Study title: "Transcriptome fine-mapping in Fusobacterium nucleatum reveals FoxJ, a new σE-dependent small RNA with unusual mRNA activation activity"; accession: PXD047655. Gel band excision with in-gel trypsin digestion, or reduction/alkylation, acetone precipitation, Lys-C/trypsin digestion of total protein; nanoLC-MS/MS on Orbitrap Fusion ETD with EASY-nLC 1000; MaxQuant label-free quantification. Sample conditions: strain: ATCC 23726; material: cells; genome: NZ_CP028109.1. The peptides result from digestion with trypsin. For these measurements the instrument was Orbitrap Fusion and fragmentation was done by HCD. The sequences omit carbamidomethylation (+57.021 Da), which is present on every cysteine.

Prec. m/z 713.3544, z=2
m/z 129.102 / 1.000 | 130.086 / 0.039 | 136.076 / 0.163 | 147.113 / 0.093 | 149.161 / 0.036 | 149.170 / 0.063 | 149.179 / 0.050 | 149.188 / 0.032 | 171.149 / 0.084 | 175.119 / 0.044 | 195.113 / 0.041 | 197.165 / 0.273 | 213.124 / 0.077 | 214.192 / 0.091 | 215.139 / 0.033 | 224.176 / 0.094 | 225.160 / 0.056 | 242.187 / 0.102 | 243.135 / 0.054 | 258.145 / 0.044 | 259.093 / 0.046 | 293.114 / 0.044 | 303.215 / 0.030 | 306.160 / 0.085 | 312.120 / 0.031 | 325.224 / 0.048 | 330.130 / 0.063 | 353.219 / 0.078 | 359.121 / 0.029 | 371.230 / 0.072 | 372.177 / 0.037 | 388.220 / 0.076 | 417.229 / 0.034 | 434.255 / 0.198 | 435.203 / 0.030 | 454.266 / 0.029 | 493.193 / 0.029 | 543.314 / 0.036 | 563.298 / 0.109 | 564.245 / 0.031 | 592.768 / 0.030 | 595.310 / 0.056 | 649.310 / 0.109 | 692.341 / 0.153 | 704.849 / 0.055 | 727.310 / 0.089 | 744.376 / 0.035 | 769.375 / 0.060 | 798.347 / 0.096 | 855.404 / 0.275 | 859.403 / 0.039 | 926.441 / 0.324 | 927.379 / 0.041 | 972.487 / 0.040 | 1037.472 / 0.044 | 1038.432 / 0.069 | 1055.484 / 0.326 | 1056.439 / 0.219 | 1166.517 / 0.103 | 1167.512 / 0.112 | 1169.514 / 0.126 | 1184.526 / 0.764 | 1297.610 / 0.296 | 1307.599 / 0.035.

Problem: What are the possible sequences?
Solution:
- KIEEAYEEMRK (0.99)

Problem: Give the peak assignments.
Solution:
m/z 129.102: y1-H2O
m/z 1184.526: y9
m/z 1055.484: y8
m/z 926.441: y7
m/z 1297.610: y10
m/z 855.404: y6
m/z 434.255: y3
m/z 136.076: Imm-Y
m/z 692.341: y5
m/z 1167.512: y9-H2O+i
m/z 563.298: y4
m/z 649.310: y10(2+)
m/z 1166.517: y9-H2O
m/z 242.187: b2
m/z 224.176: b2-H2O
m/z 147.113: y1
m/z 214.192: a2
m/z 353.219: b3-H2O
m/z 371.230: b3
m/z 330.130: internal-EEA
m/z 225.160: b2-NH3
m/z 704.849: precursor-NH3(2+)
m/z 243.135: internal-IE
m/z 259.093: internal-EE
m/z 293.114: internal-YE
m/z 1037.472: y8-H2O
m/z 130.086: y1-NH3
m/z 372.177: internal-IEE
m/z 417.229: y3-NH3
m/z 215.139: internal-IE-CO
m/z 312.120: internal-EEA-H2O
m/z 592.768: y9(2+)
m/z 303.215: y2
m/z 493.193: internal-EEAY

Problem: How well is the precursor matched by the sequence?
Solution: Calc. m/z 713.3558, error -1.9 ppm.